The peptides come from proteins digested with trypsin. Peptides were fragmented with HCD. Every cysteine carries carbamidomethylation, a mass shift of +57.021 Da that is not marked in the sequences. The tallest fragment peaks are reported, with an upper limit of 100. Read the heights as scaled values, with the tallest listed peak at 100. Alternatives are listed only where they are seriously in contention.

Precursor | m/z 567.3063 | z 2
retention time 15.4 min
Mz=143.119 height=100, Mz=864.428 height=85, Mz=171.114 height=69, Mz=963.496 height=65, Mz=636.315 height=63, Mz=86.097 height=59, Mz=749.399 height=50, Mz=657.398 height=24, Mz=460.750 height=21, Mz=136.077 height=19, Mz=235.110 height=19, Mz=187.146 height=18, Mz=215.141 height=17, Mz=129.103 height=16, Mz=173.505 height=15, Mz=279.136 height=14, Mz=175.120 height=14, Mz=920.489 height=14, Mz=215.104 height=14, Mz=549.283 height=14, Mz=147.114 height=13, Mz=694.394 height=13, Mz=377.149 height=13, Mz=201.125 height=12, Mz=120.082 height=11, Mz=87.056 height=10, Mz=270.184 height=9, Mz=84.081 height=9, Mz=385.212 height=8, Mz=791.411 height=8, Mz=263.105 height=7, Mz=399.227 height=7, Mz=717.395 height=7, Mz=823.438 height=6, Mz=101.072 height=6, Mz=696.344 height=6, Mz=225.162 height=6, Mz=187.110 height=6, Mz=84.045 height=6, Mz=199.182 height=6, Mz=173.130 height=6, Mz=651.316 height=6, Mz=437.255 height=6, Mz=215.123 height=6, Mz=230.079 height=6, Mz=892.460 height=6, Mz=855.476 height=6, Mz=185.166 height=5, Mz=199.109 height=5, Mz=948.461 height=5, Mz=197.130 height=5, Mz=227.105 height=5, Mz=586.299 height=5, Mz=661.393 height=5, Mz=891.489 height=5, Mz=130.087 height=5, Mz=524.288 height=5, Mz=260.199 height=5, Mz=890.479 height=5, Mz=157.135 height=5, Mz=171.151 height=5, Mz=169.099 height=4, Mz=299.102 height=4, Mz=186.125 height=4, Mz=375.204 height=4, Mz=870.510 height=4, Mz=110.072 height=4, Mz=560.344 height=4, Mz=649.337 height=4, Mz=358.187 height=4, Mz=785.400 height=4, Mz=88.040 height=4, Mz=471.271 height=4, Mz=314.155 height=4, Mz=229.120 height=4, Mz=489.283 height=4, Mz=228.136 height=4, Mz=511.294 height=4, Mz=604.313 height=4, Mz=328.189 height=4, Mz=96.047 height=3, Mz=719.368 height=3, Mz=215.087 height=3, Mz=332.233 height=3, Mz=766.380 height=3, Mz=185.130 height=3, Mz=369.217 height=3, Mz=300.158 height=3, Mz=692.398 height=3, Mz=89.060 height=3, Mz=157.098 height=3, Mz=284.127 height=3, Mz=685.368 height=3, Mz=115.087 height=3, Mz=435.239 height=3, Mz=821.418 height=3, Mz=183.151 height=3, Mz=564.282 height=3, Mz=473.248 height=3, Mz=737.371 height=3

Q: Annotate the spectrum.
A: 86.097 [imm(L/I)]; 87.056 [imm(N)]; 88.040 [imm(D)]; 136.077 [imm(Y)]; 143.119 [a2]; 171.114 [b2]; 173.130 [internal-LS-CO]; 187.110 [internal-VD-CO]; 201.125 [internal-LS]; 215.104 [internal-VD]; 229.120 [internal-DL]; 270.184 [b3]; 279.136 [y2]; 328.189 [internal-VDL]; 358.187 [internal-SNR]; 375.204 [y6^2]; 385.212 [b4]; 435.239 [y3]; 471.271 [internal-LSNR]; 473.248 [y8-H2O^2]; 549.283 [y4]; 636.315 [y5]; 749.399 [y6]; 855.476 [b8]; 864.428 [y7]; 963.496 [y8]

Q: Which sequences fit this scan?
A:
1. AVVDLSNRPY (confidence 99%)

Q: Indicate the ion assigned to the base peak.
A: The m/z 143.119 peak is a2, meaning the first 2 residues (AV), charge 1+, minus CO.

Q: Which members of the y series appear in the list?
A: y2, y3, y4, y5, y6, y7 and y8.

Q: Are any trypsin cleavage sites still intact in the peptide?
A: No.